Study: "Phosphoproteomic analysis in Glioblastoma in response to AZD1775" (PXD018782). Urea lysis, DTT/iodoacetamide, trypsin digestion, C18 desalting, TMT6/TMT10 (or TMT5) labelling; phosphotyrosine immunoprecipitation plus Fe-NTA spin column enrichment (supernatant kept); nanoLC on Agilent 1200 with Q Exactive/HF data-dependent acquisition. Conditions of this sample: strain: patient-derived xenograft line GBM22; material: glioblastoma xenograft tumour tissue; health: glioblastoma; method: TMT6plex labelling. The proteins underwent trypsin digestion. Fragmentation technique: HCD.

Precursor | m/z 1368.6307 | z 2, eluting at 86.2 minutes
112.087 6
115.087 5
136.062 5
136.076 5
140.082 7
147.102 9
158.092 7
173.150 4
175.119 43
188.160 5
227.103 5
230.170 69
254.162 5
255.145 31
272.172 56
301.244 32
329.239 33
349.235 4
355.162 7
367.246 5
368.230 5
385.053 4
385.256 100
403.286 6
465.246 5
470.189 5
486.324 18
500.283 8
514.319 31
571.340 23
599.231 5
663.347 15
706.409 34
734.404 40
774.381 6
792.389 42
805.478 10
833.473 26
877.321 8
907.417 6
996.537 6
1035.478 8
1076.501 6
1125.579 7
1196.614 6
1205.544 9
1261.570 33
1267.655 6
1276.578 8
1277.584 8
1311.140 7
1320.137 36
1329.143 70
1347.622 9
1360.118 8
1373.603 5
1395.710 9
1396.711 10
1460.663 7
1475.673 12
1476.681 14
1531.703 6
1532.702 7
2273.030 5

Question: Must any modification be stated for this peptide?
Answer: Yes, report a TMT 6/10/11-plex tag on the N-terminus and phosphorylation on Y7.

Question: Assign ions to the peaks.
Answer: 385.256 (y3+), 230.170 (tag ion), 272.172 (y2+), 175.119 (y1+), 792.389 (y6+), 734.404 (b5+), 706.409 (a5+), 1261.570 (y10+), 329.239 (b1+), 301.244 (a1+), 514.319 (b3+), 255.145 (y2-NH3+), 833.473 (b6+), 571.340 (b4+), 486.324 (a3+), 663.347 (y5+), 1476.681 (b11+ isotope), 1475.673 (b11+), 805.478 (a6+), 1347.622 (b10+), 1205.544 (b8+), 1277.584 (b9+ isotope), 1276.578 (b9+), 1035.478 (y8+), 1360.118 (prec-NH3++), 500.283 (y4+), 158.092 (y1-NH3+), 1460.663 (y12+), 1532.702 (y13+ isotope), 355.162 (int(QPE)), 774.381 (y6-H2O+), 1076.501 (b7+), 112.087 (imm. R-NH3), 1531.703 (y13+), 907.417 (y7+), 136.076 (imm. Y), 599.231 (int(PEQDE)), 368.230 (y3-NH3+), 470.189 (int(PEQD)), 367.246 (y3-H2O+), 254.162 (y2-H2O+), 227.103 (int(PE))

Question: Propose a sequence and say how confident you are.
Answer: (+229.16)-VGQGYVY(+79.97)EAAQPEQDEYDIPR (high)

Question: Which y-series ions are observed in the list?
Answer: y1, y2, y3, y4, y5, y6, y7, y8, y10, y12 and y13.

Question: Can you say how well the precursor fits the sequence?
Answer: The theoretical m/z is 1368.6232, which gives an error of +5.5 ppm.

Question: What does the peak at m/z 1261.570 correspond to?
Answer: The signal at m/z 1261.570 corresponds to y10+, namely the last 10 residues (PEQDEYDIPR), charge 1+.